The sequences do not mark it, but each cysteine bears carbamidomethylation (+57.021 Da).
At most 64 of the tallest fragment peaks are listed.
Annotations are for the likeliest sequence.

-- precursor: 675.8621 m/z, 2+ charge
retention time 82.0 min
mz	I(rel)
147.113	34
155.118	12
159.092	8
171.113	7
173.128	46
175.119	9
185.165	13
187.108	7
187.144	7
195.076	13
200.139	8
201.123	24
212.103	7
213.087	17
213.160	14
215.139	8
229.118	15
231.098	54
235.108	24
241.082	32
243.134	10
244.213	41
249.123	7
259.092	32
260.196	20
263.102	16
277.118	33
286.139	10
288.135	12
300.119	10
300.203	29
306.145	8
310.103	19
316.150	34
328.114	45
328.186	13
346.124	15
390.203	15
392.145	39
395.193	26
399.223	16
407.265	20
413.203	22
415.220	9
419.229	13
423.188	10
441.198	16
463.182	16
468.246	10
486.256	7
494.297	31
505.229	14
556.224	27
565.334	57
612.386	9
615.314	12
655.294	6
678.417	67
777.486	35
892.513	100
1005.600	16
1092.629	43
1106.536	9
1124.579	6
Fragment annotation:
mz,ion
147.113,y1
173.128,int SI-CO
185.165,int VI-CO
201.123,int SI
213.160,int VI
229.118,int ID
231.098,a2
235.108,int SF
241.082,b2-H2O
259.092,b2
260.196,y2
288.135,int ASF-H2O
306.145,int ASF
316.150,int SID
328.114,b3-H2O
328.186,int IDV
346.124,b3
399.223,int DVIA
407.265,y3
415.220,int SIDV
419.229,int IASF
441.198,b4-H2O
494.297,y4
556.224,b5-H2O
565.334,y5
655.294,b6-H2O
678.417,y6
777.486,y7
892.513,y8
1005.600,y9
1092.629,y10
Possible peptides:
1. EESIDVIASFIK (confidence 99%)
Elemental formula: C61H99N13O21
Monoisotopic mass: 1349.7078 Da
Error: +1.3 ppm
Matched intensity: 65%
Bonds covered: 10 of 11
From protein: Ccaat-box-binding transcription factor, putative (EHI_132370, C4M8Q0)
Species: Entamoeba histolytica
Neutral mass: 1349.710 Da

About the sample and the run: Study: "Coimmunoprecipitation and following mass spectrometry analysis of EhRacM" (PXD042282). The sample analysed here came from Entamoeba histolytica HM-1:IMSS. Recorded for this sample: strain: HM-1:IMSS; material: trophozoites; genotype: empty vector (pEhEx-HA mock); treatment: DSP crosslinking; medium: BIS medium; extract: anti-HA co-immunoprecipitation eluate. The peptides come from proteins digested with trypsin. MS instrument: Orbitrap Fusion Lumos.